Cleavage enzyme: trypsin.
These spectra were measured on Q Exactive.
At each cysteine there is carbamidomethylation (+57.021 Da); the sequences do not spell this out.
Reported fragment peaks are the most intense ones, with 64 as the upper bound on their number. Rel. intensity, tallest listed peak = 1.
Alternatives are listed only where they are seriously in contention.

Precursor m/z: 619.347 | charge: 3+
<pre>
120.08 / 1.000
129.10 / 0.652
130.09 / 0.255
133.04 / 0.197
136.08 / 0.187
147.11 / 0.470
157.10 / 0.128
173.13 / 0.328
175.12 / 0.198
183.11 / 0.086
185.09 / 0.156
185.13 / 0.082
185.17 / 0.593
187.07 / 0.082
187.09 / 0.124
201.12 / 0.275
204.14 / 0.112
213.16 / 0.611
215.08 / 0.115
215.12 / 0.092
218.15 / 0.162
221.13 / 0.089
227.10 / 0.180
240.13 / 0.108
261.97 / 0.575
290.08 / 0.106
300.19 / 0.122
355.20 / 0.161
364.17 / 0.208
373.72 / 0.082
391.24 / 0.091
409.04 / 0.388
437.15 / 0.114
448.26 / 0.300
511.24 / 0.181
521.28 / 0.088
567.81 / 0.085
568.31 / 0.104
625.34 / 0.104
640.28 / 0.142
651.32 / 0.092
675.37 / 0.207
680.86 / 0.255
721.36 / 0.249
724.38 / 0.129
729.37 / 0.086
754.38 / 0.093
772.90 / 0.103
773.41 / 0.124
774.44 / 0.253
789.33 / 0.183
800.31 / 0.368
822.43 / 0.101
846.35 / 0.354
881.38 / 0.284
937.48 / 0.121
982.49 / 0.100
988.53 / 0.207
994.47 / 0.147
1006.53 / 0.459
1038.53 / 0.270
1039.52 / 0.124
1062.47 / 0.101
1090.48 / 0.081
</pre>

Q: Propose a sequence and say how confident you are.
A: LVVPSPEKPSYAQLEAK
Probability: 0.99

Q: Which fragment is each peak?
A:
129.10 y1-H2O+
130.09 y1-NH3+
136.08 immonium Y
147.11 y1+
185.17 a2+
201.12 y2-NH3+
213.16 b2+
218.15 y2+
355.20 int. PEK
567.81 y10++
680.86 y12++
724.38 y13++
772.90 y14++
773.41 y14++ M+1
822.43 y7+
988.53 y9-H2O+
1006.53 y9+

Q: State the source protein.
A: Beta-hexosaminidase 3 (HEXO3, Q8L7S6), residues 126 to 142 (shared; other genes: 3).

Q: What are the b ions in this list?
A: b2.

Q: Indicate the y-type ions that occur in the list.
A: y1, y2, y7, y9, y10, y12, y13 and y14.

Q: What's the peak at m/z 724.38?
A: Assignment for m/z 724.38: y13++, i.e. the last 13 residues (SPEKPSYAQLEAK), charge 2+.